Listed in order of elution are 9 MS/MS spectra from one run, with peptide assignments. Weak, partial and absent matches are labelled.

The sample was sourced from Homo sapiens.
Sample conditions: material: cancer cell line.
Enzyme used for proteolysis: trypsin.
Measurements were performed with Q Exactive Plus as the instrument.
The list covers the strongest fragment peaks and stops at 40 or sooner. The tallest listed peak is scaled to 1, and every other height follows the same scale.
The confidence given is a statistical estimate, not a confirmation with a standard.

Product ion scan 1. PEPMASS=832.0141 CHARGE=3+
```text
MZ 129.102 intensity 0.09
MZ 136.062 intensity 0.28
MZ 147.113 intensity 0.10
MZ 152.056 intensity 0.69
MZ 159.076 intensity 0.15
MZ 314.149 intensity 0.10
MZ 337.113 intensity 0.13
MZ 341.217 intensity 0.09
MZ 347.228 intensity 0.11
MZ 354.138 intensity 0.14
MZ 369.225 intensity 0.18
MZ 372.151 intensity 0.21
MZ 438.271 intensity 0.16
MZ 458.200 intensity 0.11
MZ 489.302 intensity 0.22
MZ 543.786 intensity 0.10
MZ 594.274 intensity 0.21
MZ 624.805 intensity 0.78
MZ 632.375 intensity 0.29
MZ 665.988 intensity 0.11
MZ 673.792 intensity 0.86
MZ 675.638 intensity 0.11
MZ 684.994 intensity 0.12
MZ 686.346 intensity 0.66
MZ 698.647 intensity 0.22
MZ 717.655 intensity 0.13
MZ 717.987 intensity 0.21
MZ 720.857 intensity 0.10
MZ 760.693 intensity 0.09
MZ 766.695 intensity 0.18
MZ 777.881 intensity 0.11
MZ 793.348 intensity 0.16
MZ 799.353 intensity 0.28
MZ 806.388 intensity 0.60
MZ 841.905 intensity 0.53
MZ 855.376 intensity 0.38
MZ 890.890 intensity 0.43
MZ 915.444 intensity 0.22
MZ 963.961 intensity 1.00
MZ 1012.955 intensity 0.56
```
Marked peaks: 147.113 (y1 +K), 347.228 (y3 +SL), 489.302 (y5 +AA), 686.346 (y13 2+), 855.376 (y16 2+ +GNS(+79.97)), 890.890 (y17 2+ +A), 1012.955 (y19 2+ +PF), 159.076 (b2 +TG), 129.102 (y1-H2O), 720.857 (y14-H3PO4 2+), 777.881 (y15-H3PO4 2+), 806.388 (y16-H3PO4 2+), 841.905 (y17-H3PO4 2+), 915.444 (y18-H3PO4 2+), 963.961 (y19-H3PO4 2+), 372.151 (b5-H3PO4), 799.353 (precursor-H3PO4 3+)
Best match: TGSGS(+79.97)PFAGNS(+79.97)PAREGEQDAASLK (confidence 60%); alternatively TGS(+79.97)GSPFAGNS(+79.97)PAREGEQDAASLK (confidence 25%)
Positional isomers that this scan does not fully resolve.
Source protein: Zinc finger CCCH domain-containing protein 4 (ZC3H4, Q9UPT8) | Species: Homo sapiens | Neutral mass: 2493.020 Da

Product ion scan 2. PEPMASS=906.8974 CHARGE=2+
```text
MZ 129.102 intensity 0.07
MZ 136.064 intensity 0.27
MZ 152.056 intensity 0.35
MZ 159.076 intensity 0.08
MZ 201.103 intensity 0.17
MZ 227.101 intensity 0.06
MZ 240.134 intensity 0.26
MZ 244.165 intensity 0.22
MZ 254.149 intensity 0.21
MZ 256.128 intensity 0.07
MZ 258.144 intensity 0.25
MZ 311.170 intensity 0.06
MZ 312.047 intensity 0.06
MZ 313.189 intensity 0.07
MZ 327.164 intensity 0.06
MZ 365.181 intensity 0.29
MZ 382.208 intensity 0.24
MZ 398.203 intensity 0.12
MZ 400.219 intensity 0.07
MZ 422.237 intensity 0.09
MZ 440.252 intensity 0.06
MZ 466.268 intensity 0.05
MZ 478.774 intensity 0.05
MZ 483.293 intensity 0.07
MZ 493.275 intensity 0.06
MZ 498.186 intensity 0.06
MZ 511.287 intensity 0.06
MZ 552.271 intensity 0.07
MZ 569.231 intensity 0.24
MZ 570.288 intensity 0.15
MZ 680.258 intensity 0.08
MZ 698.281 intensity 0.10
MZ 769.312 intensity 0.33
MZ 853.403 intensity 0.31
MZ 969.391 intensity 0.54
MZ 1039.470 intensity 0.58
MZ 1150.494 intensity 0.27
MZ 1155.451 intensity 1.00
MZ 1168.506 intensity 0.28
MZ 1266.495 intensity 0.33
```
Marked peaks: 244.165 (y2 +PK), 569.231 (y5 +ASS(+79.97)), 698.281 (y6 +E), 769.312 (y7 +A), 969.391 (y9 +AE), 1155.451 (y11 +GE), 159.076 (b2 +AS), 129.102 (y1-H2O), 313.189 (y3-H3PO4), 400.219 (y4-H3PO4), 680.258 (y6-H2O), 1266.495 (y12-H2O), 254.149 (b3-H2O), 311.170 (b4-H2O), 398.203 (b5-H2O), 511.287 (b6-H2O), 240.134 (int. SLG-H2O), 258.144 (int. SLG)
Best match: ASLGSLEGEAEAEASS(+79.97)PK (confidence 95%); alternatively ASLGSLEGEAEAEAS(+79.97)SPK (confidence 5%)
Positional isomers that this scan does not fully resolve.
Chemical formula: C71H118N19O34P | Source protein: Neuroblast differentiation-associated protein AHNAK (AHNAK, Q09666) | Species: Homo sapiens | Neutral mass: 1811.780 Da

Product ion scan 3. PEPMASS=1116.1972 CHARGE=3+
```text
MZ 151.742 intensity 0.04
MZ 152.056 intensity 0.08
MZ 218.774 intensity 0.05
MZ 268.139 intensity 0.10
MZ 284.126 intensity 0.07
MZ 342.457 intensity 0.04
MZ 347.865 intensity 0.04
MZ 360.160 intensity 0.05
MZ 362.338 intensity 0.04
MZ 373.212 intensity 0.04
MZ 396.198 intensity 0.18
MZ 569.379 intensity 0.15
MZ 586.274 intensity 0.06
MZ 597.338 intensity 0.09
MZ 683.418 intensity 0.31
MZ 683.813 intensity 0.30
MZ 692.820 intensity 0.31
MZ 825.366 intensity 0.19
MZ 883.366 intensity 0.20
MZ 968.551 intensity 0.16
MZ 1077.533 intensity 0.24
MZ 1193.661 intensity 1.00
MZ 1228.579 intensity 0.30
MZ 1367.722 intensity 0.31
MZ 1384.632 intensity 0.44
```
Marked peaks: 569.379 (y5), 683.418 (y6 +N), 968.551 (y9 +GLD), 1193.661 (y11 +PQ), 597.338 (y11 2+), 1367.722 (y13 +SS), 268.139 (b2 +(-17.03)-QR), 396.198 (b3 +Q), 1228.579 (b11), 883.366 (b16 2+), 1384.632 (b13-H3PO4), 692.820 (b13-H3PO4 2+), 284.126 (int. PGE)
Best match: (-17.03)-QRQPPGTQQSHSS(+79.97)PGEITSSPQGLDNPALLR (confidence 70%); alternatively (-17.03)-QRQPPGTQQSHS(+79.97)SPGEITSSPQGLDNPALLR (confidence 15%)
Positional isomers that this scan does not fully resolve.
Source protein: Protein DDI1 homolog 2 (DDI2, Q5TDH0) | Species: Homo sapiens | Neutral mass: 3345.570 Da

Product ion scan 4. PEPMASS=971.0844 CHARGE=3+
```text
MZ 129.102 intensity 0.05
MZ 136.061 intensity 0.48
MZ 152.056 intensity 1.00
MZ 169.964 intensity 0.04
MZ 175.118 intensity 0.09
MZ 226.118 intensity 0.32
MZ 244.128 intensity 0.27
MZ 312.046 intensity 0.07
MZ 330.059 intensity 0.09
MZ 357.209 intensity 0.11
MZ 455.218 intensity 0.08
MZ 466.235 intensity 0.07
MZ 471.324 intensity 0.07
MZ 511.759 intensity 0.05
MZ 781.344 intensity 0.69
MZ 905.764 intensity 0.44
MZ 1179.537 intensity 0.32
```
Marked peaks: 175.118 (y1 +R), 466.235 (y4 +GSF), 781.344 (y7 +GEE), 455.218 (y8 2+ +K), 511.759 (y9 2+ +L), 244.128 (b3 +GSV), 357.209 (b4 +I), 226.118 (b3-H2O)
Best match: GSVILDS(+79.97)GHLSTASSS(+79.97)DDLKGEEGSFR (confidence 10%); alternatively GSVILDSGHLS(+79.97)TASSS(+79.97)DDLKGEEGSFR (confidence 5%); alternatively GSVILDS(+79.97)GHLSTAS(+79.97)SSDDLKGEEGSFR (confidence 5%); alternatively GSVILDS(+79.97)GHLSTASS(+79.97)SDDLKGEEGSFR (confidence 5%)
Positional isomers that this scan does not fully resolve.
Neutral mass: 2910.231 Da

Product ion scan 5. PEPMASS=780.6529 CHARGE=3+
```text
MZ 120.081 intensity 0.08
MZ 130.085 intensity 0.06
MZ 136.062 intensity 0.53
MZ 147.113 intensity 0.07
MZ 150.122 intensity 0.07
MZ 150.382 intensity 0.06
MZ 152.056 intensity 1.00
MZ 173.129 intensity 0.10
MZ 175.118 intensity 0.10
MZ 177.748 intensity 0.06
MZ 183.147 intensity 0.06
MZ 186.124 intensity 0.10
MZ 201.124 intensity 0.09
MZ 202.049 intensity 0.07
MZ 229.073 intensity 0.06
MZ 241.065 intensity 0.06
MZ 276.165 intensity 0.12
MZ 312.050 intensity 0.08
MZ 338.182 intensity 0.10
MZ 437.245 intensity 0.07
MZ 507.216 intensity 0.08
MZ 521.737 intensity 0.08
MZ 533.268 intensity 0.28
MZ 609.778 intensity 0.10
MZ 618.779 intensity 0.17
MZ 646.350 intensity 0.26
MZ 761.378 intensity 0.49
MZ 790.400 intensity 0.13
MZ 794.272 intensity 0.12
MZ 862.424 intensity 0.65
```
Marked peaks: 175.118 (y1 +R), 276.165 (y2 +T), 533.268 (y4 +QE), 646.350 (y5 +I), 761.378 (y6 +D), 862.424 (y7 +T), 201.124 (b2 +SL), 338.182 (b3 +H), 507.216 (b10-H3PO4 2+), 173.129 (a2), 120.081 (F immonium)
Best match: SLHGEFS(+79.97)ASDS(+79.97)SLTDIQETR (confidence 20%); alternatively SLHGEFSAS(+79.97)DS(+79.97)SLTDIQETR (confidence 15%); alternatively SLHGEFS(+79.97)ASDSS(+79.97)LTDIQETR (confidence 15%); alternatively SLHGEFS(+79.97)AS(+79.97)DSSLTDIQETR (confidence 15%)
Positional isomers that this scan does not fully resolve.
Neutral mass: 2338.937 Da

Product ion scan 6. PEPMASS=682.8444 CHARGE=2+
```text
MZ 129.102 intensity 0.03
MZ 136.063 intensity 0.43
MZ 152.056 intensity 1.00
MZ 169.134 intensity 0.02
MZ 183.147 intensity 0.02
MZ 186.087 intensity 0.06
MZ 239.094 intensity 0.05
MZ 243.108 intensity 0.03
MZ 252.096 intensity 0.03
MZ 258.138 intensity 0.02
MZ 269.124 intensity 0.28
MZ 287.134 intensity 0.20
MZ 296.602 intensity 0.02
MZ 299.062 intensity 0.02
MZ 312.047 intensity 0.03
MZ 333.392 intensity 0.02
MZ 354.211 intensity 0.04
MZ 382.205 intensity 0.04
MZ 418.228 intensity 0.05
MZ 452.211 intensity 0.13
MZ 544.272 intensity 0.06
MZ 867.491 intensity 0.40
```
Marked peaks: 418.228 (y4), 186.087 (b2 +AN), 287.134 (b3 +T), 129.102 (y1-H2O), 544.272 (y6-H3PO4), 867.491 (y9-H3PO4), 269.124 (b3-H2O), 382.205 (b4-H2O)
Best match: ANTIPIIGS(+79.97)PSSK (confidence 90%)
Chemical formula: C56H98N15O22P | Source protein: Protein FAM13A (FAM13A, O94988) | Species: Homo sapiens | Neutral mass: 1363.674 Da

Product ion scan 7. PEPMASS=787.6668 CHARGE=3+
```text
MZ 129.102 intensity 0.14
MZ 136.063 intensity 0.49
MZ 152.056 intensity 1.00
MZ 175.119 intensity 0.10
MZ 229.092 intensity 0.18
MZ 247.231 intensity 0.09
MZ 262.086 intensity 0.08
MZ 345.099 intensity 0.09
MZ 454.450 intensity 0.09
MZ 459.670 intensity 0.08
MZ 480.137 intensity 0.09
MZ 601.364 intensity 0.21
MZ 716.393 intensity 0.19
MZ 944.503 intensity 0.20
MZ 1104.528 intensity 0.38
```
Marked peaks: 175.119 (y1 +R), 601.364 (y5), 716.393 (y6 +D), 944.503 (y8 +EV), 1104.528 (y9 +C(+57.02)), 459.670 (b8-H3PO4 2+)
Best match: S(+79.97)NDRNSM(+15.99)DIQC(+57.02)EVDALLER (confidence 45%); alternatively SNDRNS(+79.97)M(+15.99)DIQC(+57.02)EVDALLER (confidence 40%)
Positional isomers that this scan does not fully resolve.
Source protein: Kinesin-like protein KIF23 (KIF23, Q02241) | Species: Homo sapiens | Neutral mass: 2359.979 Da

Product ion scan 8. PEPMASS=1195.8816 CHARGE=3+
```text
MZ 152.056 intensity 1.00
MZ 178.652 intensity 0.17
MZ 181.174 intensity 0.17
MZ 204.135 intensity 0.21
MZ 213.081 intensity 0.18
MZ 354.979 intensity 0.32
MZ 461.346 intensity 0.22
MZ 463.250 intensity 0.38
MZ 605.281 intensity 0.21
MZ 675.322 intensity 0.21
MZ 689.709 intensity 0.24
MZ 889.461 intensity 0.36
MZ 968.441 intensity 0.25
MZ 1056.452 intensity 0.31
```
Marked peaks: 204.135 (y2 +GK), 463.250 (y5 +TGT), 889.461 (y9), 1056.452 (y10 +S(+79.97)), 968.441 (b9)
Best match: GISEDSHLESLQDVGQSAAPTFM(+15.99)IS(+79.97)PETVTGTGK (confidence 55%)
Neutral mass: 3584.623 Da

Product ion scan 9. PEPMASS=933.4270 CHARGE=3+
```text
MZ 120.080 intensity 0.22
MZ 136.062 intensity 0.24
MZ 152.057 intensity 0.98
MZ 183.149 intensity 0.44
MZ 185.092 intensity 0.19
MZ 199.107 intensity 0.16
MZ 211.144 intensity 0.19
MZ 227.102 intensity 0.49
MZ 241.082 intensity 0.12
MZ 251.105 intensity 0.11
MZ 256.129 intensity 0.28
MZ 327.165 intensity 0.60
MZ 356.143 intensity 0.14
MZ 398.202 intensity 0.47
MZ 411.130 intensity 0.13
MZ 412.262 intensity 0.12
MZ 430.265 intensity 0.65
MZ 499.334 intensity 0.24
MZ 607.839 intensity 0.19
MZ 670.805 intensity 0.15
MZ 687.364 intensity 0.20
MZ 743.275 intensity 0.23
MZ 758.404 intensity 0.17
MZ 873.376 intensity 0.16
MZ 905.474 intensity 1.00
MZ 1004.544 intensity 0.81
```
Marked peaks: 430.265 (y4), 687.364 (y6 +EQ), 758.404 (y7 +A), 905.474 (y8 +F), 1004.544 (y9 +V), 607.839 (y11 2+ +PL), 412.262 (y4-H2O), 356.143 (int. PEE), 743.275 (int. PEEEEE), 120.080 (F immonium)
Best match: S(+79.97)TFSLPEEEEEPEPLVFAEQPSVK (confidence 50%); alternatively STFS(+79.97)LPEEEEEPEPLVFAEQPSVK (confidence 25%); alternatively ST(+79.97)FSLPEEEEEPEPLVFAEQPSVK (confidence 10%)
Positional isomers that this scan does not fully resolve.
Source protein: E3 ubiquitin-protein ligase TRAF7 (TRAF7, Q6Q0C0) | Species: Homo sapiens | Neutral mass: 2797.259 Da